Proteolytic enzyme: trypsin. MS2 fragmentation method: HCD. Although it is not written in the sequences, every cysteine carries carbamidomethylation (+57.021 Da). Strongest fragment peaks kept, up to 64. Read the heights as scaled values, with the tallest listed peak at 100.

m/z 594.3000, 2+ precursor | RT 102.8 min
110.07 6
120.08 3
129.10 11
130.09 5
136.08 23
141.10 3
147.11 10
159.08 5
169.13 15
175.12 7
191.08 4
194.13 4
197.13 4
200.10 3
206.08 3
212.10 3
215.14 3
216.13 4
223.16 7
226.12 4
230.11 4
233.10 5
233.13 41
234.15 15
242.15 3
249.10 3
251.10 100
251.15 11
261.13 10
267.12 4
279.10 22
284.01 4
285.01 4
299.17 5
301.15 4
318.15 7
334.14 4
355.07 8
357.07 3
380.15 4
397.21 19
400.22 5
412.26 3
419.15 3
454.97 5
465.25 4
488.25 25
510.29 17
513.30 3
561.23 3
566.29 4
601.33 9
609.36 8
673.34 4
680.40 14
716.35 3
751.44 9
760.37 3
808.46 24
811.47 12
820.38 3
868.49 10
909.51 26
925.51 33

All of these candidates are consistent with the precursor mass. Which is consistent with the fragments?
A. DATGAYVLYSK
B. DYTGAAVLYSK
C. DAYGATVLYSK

B fits best.

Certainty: high
Peak annotations: y1 (147.11) | y2 (234.15) | y3 (397.21) | y4 (510.29) | y5 (609.36) | y6 (680.40) | y7 (751.44) | y8 (808.46) | y9 (909.51) | b2 (279.10) | b3 (380.15) | y1-18 (129.10) | y1-17 (130.09) | y2-18 (216.13) | b4-18 (419.15) | b6-18 (561.23) | a2 (251.10) | internal TG (159.08) | internal GAA (200.10) | internal TGA-18 (212.10) | internal TGA (230.11) | internal AAV (242.15) | internal GAAV (299.17) | internal TGAA (301.15) | imm(Y) (136.08)